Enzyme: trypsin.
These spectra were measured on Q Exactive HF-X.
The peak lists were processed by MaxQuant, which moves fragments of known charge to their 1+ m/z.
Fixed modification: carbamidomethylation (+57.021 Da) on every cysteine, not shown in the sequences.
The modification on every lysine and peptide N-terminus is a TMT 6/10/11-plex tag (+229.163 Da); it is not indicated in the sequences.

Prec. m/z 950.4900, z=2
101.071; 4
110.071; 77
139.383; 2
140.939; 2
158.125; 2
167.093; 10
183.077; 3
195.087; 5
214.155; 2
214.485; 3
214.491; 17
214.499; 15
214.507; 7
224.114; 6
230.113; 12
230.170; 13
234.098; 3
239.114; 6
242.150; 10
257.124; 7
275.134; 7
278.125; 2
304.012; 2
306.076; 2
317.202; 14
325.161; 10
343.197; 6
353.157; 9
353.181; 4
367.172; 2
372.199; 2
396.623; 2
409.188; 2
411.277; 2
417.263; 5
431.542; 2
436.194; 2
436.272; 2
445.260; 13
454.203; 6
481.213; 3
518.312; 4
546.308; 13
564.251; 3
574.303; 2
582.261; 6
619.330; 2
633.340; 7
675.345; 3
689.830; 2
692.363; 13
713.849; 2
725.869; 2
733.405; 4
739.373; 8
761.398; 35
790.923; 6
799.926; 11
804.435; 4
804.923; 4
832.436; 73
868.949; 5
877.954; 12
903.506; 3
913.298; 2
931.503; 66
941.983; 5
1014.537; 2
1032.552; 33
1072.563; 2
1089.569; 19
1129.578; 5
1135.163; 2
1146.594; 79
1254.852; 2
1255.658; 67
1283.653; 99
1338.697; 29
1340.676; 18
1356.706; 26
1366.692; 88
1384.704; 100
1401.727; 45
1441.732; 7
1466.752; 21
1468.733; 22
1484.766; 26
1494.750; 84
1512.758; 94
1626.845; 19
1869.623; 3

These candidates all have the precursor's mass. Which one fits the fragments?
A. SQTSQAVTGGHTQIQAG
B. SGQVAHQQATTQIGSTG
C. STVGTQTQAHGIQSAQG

A, namely SQTSQAVTGGHTQIQAG.

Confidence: 99%
Annotation: y3 +QAG 275.134 | b1 +S 317.202 | b2 +Q 445.260 | b3 +T 546.308 | b4 +S 633.340 | b5 +Q 761.398 | b6 +A 832.436 | b7 +V 931.503 | b8 +T 1032.552 | b9 +G 1089.569 | b10 +G 1146.594 | b11 +H 1283.653 | b12 +T 1384.704 | b13 +Q 1512.758 | y3-H2O 257.124 | b8-H2O 1014.537 | b10-NH3 1129.578 | b12-H2O 1366.692 | b13-H2O 1494.750 | b15-NH3^2 868.949 | a2 417.263 | a3 518.312 | a5 733.405 | a6 804.435 | a7 903.506 | a11 1255.658 | a12 1356.706 | a13 1484.766 | p-NH3^2 941.983 | internal GH-CO 167.093 | internal GH 195.087 | internal QI-CO 214.155 | internal QT 230.113 | internal HT 239.114 | internal QI 242.150 | internal TQI 343.197 | internal TGGH 353.157 | internal HTQ 367.172 | Q immonium 101.071 | H immonium 110.071 | tag ion 230.170